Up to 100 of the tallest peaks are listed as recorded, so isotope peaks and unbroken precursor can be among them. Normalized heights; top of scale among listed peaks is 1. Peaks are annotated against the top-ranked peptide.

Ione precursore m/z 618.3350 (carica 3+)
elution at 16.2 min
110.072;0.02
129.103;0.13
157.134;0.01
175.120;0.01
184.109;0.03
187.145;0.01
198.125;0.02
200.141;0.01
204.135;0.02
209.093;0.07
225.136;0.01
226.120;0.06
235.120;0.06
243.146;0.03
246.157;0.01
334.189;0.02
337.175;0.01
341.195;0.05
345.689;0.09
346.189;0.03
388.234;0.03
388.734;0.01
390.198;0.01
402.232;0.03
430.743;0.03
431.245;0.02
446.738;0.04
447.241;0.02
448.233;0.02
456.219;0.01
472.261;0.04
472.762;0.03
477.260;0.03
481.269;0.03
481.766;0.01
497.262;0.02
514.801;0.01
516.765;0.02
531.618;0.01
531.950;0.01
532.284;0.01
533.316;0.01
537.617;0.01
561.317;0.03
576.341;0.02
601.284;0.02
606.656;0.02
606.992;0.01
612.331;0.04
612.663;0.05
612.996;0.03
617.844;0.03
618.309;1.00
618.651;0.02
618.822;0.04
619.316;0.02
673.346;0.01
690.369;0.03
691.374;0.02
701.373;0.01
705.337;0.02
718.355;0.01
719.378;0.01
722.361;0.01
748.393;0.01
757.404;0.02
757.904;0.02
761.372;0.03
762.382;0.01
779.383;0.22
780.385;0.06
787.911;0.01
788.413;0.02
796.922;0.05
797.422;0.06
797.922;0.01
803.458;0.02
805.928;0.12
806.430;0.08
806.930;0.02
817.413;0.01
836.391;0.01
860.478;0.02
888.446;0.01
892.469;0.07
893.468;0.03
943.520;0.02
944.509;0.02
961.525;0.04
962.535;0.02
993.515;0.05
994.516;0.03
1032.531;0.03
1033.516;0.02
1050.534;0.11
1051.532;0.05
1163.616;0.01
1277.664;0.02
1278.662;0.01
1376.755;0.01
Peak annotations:
110.072 → Imm-H
129.103 → y1-H2O+
204.135 → y2+
225.136 → b2-H2O+
226.120 → b2-NH3+
235.120 → int. PH
243.146 → b2+
334.189 → int. PHV
337.175 → b6-NH3++
341.195 → y3+
345.689 → b6++
346.189 → b6++ iso1
390.198 → y7++
402.232 → b7++
430.743 → b8++
431.245 → b8++ iso1
446.738 → y8++
447.241 → y8++ iso1
448.233 → int. PHVN
456.219 → y4+
472.261 → b9-H2O++
472.762 → b9-H2O++ iso1
477.260 → b4+
481.269 → b9++
481.766 → b9++ iso1
497.262 → y9++
516.765 → y10-H2O++
537.617 → y15+++
561.317 → int. PHVNI
612.331 → precursor-H2O+++
612.663 → precursor-NH3+++
612.996 → precursor-NH3+++ iso1
673.346 → b6-NH3+
690.369 → b6+
691.374 → b6+ iso1
705.337 → y6-NH3+
722.361 → y6+
748.393 → b14-NH3++
757.404 → y14++
757.904 → y14++ iso1
761.372 → y7-H2O+
762.382 → y7-H2O+ iso1
779.383 → y7+
780.385 → y7+ iso1
796.922 → y15-H2O++
797.422 → y15-NH3++
797.922 → y15-NH3++ iso1
803.458 → b7+
805.928 → y15++
806.430 → y15++ iso1
806.930 → y15++ iso2
860.478 → b8+
892.469 → y8+
893.468 → y8+ iso1
943.520 → b9-H2O+
944.509 → b9-NH3+
961.525 → b9+
962.535 → b9+ iso1
993.515 → y9+
994.516 → y9+ iso1
1032.531 → y10-H2O+
1033.516 → y10-NH3+
1050.534 → y10+
1051.532 → y10+ iso1
1163.616 → y11+
1277.664 → y12+
1278.662 → y12+ iso1
Likeliest peptide: NKPHVNIGTIGH[+15.9949]IDHGK [0.90]
PTMs: oxidation on H12; Elemental formula: C80H129N27O24; Monoisotopic mass: 1851.9704 Da; Matched intensity: 61%; Bonds covered: 13 of 16; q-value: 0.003; Protein match: Elongation factor Tu (tuf, A0A4P6HN18); Location: 9-25; Observed mass: 1851.983 Da

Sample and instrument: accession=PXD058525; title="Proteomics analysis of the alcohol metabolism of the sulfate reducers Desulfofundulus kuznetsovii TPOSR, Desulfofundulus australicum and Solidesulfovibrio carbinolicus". Conditions of this sample: material: cells; genotype: wild type; treatment: electron donor: methanol; dose: 20 mM; medium: sulfate basal medium with cobalt and vitamin B12; time: mid-exponential phase. Protein digestion was performed with trypsin. MS instrument: Orbitrap Exploris 480 | fragmentation: HCD.